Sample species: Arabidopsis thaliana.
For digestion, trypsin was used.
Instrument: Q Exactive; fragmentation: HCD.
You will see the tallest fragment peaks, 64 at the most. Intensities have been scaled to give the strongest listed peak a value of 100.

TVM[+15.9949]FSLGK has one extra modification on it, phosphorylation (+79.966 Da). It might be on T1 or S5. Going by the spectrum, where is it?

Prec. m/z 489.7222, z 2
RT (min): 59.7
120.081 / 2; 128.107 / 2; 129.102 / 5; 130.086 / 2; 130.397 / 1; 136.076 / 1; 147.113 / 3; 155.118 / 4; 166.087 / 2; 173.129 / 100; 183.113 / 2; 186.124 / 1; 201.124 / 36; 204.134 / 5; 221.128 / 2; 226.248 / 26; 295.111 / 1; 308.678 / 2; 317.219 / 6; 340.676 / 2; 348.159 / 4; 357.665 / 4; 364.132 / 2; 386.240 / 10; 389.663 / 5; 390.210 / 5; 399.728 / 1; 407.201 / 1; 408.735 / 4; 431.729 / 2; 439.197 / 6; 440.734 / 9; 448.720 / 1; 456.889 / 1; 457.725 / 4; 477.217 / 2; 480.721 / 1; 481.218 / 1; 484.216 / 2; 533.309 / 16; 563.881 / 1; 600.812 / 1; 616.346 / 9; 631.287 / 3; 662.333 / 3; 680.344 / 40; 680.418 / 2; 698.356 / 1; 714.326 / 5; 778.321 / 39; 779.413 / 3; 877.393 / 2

Site: S5. Peptide: TVM[+15.9949]FS[+79.9663]LGK. With the modification on S5 there is a fit to b2 at 201.124, y7^2+ at 439.197 and y6 at 778.321; with it on T1 there is not.

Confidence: 99%
Peak annotations: [(147.113, "y1"), (204.134, "y2"), (317.219, "y3"), (484.216, "y4"), (631.287, "y5"), (778.321, "y6"), (389.663, "y6^2+"), (877.393, "y7"), (439.197, "y7^2+"), (201.124, "b2"), (348.159, "b3"), (129.102, "y1-H2O"), (130.086, "y1-NH3"), (186.124, "y2-H2O"), (386.240, "y4-H3PO4"), (533.309, "y5-H3PO4"), (680.344, "y6-H3PO4"), (714.326, "y6-CH4SO"), (340.676, "y6-H3PO4^2+"), (357.665, "y6-CH4SO^2+"), (779.413, "y7-H3PO4"), (390.210, "y7-H3PO4^2+"), (407.201, "y7-CH4SO^2+"), (183.113, "b2-H2O"), (477.217, "b4-H2O"), (173.129, "a2"), (440.734, "precursor-H3PO4^2+"), (457.725, "precursor-CH4SO^2+"), (480.721, "precursor-H2O^2+"), (295.111, "internal M[+15.9949]F"), (120.081, "imm(F)"), (481.218, "precursor-H2O^2+ isotope")]